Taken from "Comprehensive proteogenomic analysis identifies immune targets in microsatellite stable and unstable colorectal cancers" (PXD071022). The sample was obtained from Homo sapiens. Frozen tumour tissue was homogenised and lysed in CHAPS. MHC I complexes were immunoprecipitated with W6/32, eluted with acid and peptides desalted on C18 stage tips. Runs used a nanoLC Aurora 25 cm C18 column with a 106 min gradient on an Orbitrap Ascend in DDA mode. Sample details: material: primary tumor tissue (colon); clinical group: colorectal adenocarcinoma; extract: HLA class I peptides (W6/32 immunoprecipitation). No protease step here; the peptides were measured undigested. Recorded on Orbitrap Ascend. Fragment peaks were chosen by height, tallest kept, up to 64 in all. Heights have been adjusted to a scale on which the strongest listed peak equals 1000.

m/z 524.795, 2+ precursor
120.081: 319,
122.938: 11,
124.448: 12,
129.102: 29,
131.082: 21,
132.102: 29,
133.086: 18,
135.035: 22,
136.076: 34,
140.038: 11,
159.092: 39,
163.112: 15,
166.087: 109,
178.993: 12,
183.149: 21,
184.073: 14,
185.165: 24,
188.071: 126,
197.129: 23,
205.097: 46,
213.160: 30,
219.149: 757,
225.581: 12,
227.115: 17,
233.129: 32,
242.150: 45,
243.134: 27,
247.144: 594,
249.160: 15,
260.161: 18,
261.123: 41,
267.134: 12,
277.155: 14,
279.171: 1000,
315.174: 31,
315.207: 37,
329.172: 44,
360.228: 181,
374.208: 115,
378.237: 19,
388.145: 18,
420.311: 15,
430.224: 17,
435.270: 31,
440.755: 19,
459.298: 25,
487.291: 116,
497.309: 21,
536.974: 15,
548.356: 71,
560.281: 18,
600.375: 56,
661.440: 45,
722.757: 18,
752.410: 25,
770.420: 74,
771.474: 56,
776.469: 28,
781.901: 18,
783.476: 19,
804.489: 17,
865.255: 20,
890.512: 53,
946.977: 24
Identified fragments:
| m/z | ion |
|---|---|
| 166.087 | y1 +F |
| 279.171 | y2 +L |
| 435.270 | y3 +R |
| 548.356 | y4 +L |
| 661.440 | y5 +I |
| 776.469 | y6 +D |
| 890.512 | y7 +N |
| 388.145 | b4 |
| 770.420 | b7 +ILR |
| 752.410 | b7-H2O |
| 131.082 | a2 |
| 120.081 | imm F |
Best hit: GTNDILRLF
Match confidence: 0.99
Mods: none
Calculated monoisotopic mass: 1047.5713 Da
Bonds covered: 7 of 8
Protein: Very long-chain specific acyl-CoA dehydrogenase, mitochondrial (ACADVL, P49748)